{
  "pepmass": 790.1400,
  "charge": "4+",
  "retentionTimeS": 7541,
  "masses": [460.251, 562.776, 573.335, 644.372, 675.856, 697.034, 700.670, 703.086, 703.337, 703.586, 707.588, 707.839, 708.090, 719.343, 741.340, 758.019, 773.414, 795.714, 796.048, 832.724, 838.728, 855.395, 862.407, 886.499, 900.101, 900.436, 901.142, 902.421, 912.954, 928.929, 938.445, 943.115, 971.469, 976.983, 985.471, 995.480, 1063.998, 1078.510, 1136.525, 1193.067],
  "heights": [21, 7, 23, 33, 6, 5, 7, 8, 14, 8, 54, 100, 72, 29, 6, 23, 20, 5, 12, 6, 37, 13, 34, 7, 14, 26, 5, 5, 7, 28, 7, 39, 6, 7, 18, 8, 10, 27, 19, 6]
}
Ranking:
- WEFIRDGETIHQQLAQM(+15.99)GDLEAIDVAR, highly likely
Modifications: oxidation on M17
Elemental formula: C137H213N39O45S
Precursor error: +0.3 ppm
Share of listed intensity explained: 40%
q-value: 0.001
Source protein: ADP-ribosylhydrolase ARH1 (Adprh, P54923)
Neutral mass: 3156.531 Da
Order not fixed by the main ion series: W1-A15, G18-D19, A26-R27
Fragment annotation: 460.25 = y_4, 573.34 = y_5, 644.37 = y_6, 773.41 = y_7, 886.50 = y_8, 912.95 = b_15^2, 976.98 = b_16^2, 700.67 = b_17^3, 1136.53 = b_19^2, 758.02 = b_19^3, 1193.07 = b_20^2, 795.71 = b_20^3, 838.73 = b_21^3, 862.41 = b_22^3, 900.10 = b_23^3, 938.45 = b_24^3, 971.47 = b_25^3, 796.05 = b_20^3 13C, 900.44 = b_23^3 13C

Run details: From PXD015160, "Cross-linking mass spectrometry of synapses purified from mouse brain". organism=Mus musculus. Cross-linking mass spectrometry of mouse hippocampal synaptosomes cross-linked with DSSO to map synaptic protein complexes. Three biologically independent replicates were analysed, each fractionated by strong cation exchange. Sample details: material: hippocampal synaptosomes; treatment: DSSO cross-linking. The protein sample was treated with trypsin for digestion. The spectra come from LTQ Orbitrap, and fragmentation was by CID.